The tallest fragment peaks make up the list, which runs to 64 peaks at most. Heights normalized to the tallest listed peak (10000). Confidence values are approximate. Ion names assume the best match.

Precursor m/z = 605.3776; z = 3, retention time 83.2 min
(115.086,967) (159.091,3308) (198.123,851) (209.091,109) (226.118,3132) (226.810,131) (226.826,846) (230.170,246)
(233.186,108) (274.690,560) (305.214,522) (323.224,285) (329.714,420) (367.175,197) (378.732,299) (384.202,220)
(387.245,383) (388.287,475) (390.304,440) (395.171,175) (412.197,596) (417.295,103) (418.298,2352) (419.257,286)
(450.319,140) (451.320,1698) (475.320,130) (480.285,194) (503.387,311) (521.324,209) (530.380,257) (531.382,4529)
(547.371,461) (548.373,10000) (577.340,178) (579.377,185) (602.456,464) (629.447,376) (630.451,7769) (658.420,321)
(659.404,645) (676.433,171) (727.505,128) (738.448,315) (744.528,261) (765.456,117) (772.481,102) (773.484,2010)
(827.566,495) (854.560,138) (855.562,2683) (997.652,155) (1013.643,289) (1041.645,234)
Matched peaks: 159.091 [immonium W] | 198.123 [PQ-CO internal] | 226.118 [PQ internal] | 274.690 [y2++] | 305.214 [whole tag] | 378.732 [y4-NH3++] | 387.245 [y4++] | 390.304 [a1] | 412.197 [PQW internal] | 418.298 [b1] | 451.320 [y1] | 480.285 [y5++] | 503.387 [a2] | 531.382 [b2] | 548.373 [y2] | 602.456 [a3] | 630.451 [b3] | 658.420 [y3-H2O] | 659.404 [y3-NH3] | 676.433 [y3] | 727.505 [b4] | 773.484 [y4] | 827.566 [a5] | 855.562 [b5] | 1013.643 [a6] | 1041.645 [b6]
Plausible peptides: {"[+304.2071]-LIVPQWPQPK[+304.2071]": 0.99}
PTMs: a TMTpro tag on the N-terminus and a TMTpro tag on K10
Monoisotopic mass: 1813.1111 Da
Bond coverage: 9 of 9
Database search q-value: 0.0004

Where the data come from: The peptides come from proteins digested with trypsin. Spectrometer: Orbitrap Fusion Lumos.